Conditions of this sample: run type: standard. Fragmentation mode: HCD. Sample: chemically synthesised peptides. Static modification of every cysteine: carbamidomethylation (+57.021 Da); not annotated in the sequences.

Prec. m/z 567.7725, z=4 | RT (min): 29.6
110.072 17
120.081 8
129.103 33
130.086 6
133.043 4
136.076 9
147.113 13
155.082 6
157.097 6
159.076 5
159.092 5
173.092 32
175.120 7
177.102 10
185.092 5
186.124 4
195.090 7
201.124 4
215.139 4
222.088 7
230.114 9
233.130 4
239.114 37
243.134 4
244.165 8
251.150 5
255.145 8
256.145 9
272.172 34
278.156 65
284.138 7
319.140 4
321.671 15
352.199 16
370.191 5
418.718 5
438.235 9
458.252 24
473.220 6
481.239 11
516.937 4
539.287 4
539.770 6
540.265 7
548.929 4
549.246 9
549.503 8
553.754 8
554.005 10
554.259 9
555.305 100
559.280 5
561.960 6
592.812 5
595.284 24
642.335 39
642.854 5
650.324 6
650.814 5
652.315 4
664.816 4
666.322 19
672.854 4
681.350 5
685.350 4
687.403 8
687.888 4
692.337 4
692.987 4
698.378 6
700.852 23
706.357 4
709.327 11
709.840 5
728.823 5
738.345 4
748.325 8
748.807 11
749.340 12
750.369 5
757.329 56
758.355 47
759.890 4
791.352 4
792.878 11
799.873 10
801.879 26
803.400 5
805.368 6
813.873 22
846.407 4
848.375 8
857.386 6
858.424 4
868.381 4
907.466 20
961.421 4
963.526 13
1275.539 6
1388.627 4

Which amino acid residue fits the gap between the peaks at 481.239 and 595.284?
With a residue mass of 114.043, asparagine (N) matches the gap of 114.045.

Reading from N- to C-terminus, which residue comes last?
That is arginine (R).

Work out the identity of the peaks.
555.305 (y(4)) | 278.156 (y(4)²⁺) | 757.329 (b(14)²⁺) | 758.355 (y(13)²⁺) | 642.335 (y(5)) | 239.114 (b(2)) | 272.172 (y(2)) | 801.879 (y(14)²⁺) | 595.284 (b(5)) | 458.252 (y(3)) | 700.852 (y(12)²⁺) | 813.873 (b(15)²⁺) | 666.322 (b(6)) | 110.072 (H immonium) | 352.199 (b(3)) | 321.671 (y(5)²⁺) | 481.239 (b(4)) | 792.878 (y(14)-H2O²⁺) | 256.145 (int PW-CO) | 748.325 (b(14)-H2O²⁺) | 848.375 (b(16)-H2O²⁺) | 255.145 (y(2)-NH3) | 175.120 (y(1)) | 284.138 (int PW) | 157.097 (int SP-CO) | 857.386 (b(16)²⁺) | 805.368 (b(15)-NH3²⁺) | 650.324 (y(11)²⁺) | 159.076 (int AS) | 728.823 (b(13)²⁺) | 159.092 (W immonium) | 592.812 (y(10)²⁺) | 251.150 (int HL) | 185.092 (int SP) | 201.124 (int LS) | 692.337 (y(12)-NH3²⁺) | 243.134 (int LE) | 215.139 (int LE-CO) | 868.381 (b(8))

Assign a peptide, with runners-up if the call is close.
{"THLENASDTDRSEGLSPWPR": 0.99}